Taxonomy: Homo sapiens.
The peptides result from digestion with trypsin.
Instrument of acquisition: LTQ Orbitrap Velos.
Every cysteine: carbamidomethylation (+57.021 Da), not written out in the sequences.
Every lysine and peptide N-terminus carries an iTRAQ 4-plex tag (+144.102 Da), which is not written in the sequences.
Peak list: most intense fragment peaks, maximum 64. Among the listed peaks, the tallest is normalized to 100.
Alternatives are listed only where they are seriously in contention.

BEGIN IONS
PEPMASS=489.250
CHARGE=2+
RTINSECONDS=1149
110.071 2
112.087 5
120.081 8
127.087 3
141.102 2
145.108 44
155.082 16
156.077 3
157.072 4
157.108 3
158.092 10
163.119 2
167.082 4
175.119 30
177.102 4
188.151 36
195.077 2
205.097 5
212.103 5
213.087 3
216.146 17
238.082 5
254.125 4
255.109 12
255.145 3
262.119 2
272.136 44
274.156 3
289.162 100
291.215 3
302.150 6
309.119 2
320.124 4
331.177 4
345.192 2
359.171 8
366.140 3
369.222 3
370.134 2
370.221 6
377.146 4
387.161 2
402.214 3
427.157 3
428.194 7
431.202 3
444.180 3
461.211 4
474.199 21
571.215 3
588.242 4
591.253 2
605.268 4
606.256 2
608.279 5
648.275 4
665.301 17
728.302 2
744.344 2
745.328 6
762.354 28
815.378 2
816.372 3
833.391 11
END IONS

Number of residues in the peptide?
The peptide has 8 residues.

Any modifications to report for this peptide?
No, there is none to report.

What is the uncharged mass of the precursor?
A neutral mass of 976.485 Da follows from (m/z − 1.00728) × 2.

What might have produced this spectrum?
- APGFGDNR, probability 99%

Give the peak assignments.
{"175.119": "y1", "289.162": "y2", "461.211": "y4", "608.279": "y5", "665.301": "y6", "762.354": "y7", "216.146": "b1", "370.221": "b3", "157.108": "y1-H2O", "158.092": "y1-NH3", "272.136": "y2-NH3", "387.161": "y3-NH3", "444.180": "y4-NH3", "591.253": "y5-NH3", "648.275": "y6-NH3", "744.344": "y7-H2O", "745.328": "y7-NH3", "188.151": "a1", "127.087": "int. PG-CO", "155.082": "int. PG", "177.102": "int. GF-CO", "205.097": "int. GF", "262.119": "int. GFG", "302.150": "int. PGF", "320.124": "int. FGD", "359.171": "int. PGFG", "377.146": "int. GFGD", "474.199": "int. PGFGD", "588.242": "int. PGFGDN", "112.087": "imm R-NH3", "120.081": "imm F", "145.108": "cleaved tag"}

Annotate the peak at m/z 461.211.
The signal at m/z 461.211 is annotated y4: the last 4 residues (GDNR), charge 1+.

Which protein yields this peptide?
60 kDa heat shock protein, mitochondrial (HSPD1, P10809), residues 302 to 309.

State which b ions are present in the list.
b1 and b3.